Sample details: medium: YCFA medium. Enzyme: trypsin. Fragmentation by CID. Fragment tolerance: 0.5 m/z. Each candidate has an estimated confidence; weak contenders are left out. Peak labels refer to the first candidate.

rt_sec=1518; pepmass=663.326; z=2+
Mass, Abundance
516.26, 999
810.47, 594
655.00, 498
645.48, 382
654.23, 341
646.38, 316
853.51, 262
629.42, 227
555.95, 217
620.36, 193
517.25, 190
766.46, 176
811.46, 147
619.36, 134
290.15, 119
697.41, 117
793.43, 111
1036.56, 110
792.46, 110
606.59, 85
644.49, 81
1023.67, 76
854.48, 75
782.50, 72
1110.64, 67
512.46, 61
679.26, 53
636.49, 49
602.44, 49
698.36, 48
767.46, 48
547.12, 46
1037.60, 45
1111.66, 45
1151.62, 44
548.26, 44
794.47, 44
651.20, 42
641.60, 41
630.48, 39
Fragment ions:
- y2+, 290.15
- y9++, 512.46
- y4+, 516.26
- y4+ isotope, 517.25
- y10++, 555.95
- y11++, 606.59
- y5+, 629.42
- y5+ isotope, 630.48
- precursor-H2O++, 654.23
- b7-H2O+, 679.26
- b7+, 697.41
- b7+ isotope, 698.36
- y6+, 766.46
- y6+ isotope, 767.46
- a8+, 782.50
- b8-H2O+, 792.46
- b8-NH3+, 793.43
- b8-NH3+ isotope, 794.47
- b8+, 810.47
- b8+ isotope, 811.46
- y7+, 853.51
- y7+ isotope, 854.48
- y9+, 1023.67
- b10+, 1036.56
- b10+ isotope, 1037.60
- y10+, 1110.64
- y10+ isotope, 1111.66
- b11+, 1151.62
Leading candidate: NTSGLSHIPEDR - 99%
Molecular formula: C54H88N18O21; Share of listed intensity explained: 71%; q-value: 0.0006; Source protein: Simple sugar transport system ATP-binding protein (SAMN02745229_00492, A0A1M5T559); Observed mass: 1324.637 Da